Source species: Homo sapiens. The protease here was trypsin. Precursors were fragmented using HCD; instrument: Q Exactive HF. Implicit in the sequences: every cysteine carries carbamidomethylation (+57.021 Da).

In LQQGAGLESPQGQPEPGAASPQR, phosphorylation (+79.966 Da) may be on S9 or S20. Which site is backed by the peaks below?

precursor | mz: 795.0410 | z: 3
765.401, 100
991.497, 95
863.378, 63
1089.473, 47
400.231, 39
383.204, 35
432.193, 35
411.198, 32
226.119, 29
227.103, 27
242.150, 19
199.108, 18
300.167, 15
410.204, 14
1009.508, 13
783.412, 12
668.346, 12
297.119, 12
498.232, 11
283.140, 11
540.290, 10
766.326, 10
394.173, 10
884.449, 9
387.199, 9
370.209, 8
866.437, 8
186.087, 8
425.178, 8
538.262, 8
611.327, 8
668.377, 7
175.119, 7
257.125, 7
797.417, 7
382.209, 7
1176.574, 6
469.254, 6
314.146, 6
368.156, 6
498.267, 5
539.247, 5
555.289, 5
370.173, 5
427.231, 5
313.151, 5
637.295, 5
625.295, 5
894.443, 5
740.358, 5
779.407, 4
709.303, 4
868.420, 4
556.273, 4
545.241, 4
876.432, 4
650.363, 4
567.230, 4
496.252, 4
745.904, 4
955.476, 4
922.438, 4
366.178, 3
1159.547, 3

The modification lies on S20, hence LQQGAGLESPQGQPEPGAAS(+79.97)PQR. S20, not S9, is consistent with y8++ at 432.193, y8 at 863.378 and y10 at 1089.473.

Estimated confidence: 0.99
Matched peaks:
765.401  y8-H3PO4
991.497  y10-H3PO4
863.378  y8
1089.473  y10
400.231  y3
383.204  y3-NH3
432.193  y8++
411.198  int PQGQ
226.119  int PQ
227.103  int PE
242.150  b2
199.108  int PE-CO
410.204  b4-NH3
668.346  y7-H3PO4
283.140  int PQG
540.290  y5-H3PO4
766.326  y7
884.449  b9
370.209  b3
866.437  b9-H2O
186.087  int QG
538.262  b6-NH3
611.327  y6-H3PO4
668.377  b7
175.119  y1
257.125  int QQ
797.417  b8
1176.574  y12-H3PO4
469.254  y4-H3PO4
314.146  int QQG
498.267  b5
555.289  b6
370.173  int SPQG
427.231  b4
313.151  int SPQ
637.295  int PQGQPE
894.443  y9-H3PO4
779.407  b8-H2O
709.303  y6
545.241  y10++
650.363  b7-H2O
567.230  y4
496.252  y10-H3PO4++